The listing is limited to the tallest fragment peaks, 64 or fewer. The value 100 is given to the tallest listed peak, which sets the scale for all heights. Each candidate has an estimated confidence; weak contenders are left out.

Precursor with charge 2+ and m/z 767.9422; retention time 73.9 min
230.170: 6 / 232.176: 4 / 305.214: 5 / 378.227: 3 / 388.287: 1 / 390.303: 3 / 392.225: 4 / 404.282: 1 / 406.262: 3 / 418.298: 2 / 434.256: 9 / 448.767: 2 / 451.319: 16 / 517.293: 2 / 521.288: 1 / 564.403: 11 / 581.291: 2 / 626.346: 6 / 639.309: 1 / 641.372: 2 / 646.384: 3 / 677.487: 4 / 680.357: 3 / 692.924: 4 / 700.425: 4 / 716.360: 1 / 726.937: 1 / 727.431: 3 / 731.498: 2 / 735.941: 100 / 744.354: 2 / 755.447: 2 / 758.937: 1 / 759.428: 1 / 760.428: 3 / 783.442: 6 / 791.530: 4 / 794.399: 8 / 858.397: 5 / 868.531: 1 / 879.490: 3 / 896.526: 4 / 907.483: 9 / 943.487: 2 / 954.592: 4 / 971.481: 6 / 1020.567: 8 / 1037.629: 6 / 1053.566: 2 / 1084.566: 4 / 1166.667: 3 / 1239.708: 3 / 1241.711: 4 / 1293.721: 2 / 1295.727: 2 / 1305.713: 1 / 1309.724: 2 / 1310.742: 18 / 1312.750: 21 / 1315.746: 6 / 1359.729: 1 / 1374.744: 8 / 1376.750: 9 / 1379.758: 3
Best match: (tmtpro)-EM(ox)YNILK(tmtpro)
P(correct): 99%
Molecular formula: C57[13C]14H117N11[15N]4O19S
Calculated monoisotopic mass: 1533.8722 Da
Share of listed intensity explained: 58%
Backbone bonds with an ion: 6 of 6
Cleavage: one end was not made by the enzyme
Order taken from the database: none
Labelled peaks: {"precursor-CH4SO^2": 735.94, "y1": 451.32, "y2": 564.40, "b5-CH4SO": 907.48, "b1": 434.26, "b6-CH4SO": 1020.57, "b4-CH4SO": 794.40, "b5": 971.48, "y6-CH4SO": 1037.63, "tag ion": 305.21, "b4": 858.40, "y4": 791.53, "y5": 954.59, "y3": 677.49, "b6": 1084.57, "a1": 406.26, "b3-CH4SO": 680.36, "b2-CH4SO": 517.29, "b2": 581.29, "b3": 744.35, "a5": 943.49, "precursor-NH3^2": 759.43, "precursor-H2O^2": 758.94, "a3": 716.36}

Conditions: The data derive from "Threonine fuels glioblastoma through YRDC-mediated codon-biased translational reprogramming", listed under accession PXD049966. Taxonomy: Homo sapiens. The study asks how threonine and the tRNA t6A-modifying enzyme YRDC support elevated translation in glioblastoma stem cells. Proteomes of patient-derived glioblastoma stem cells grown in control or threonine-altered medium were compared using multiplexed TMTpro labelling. Cell pellets lysed in NP-40 buffer with protease and phosphatase inhibitors; 50 µg protein trypsin-digested, TMTpro labelled, fractionated, and analysed on an Orbitrap Fusion Lumos with MS2 acquisition. The proteins were cleaved with trypsin. Which instrument and fragmentation? Orbitrap Fusion Lumos and HCD.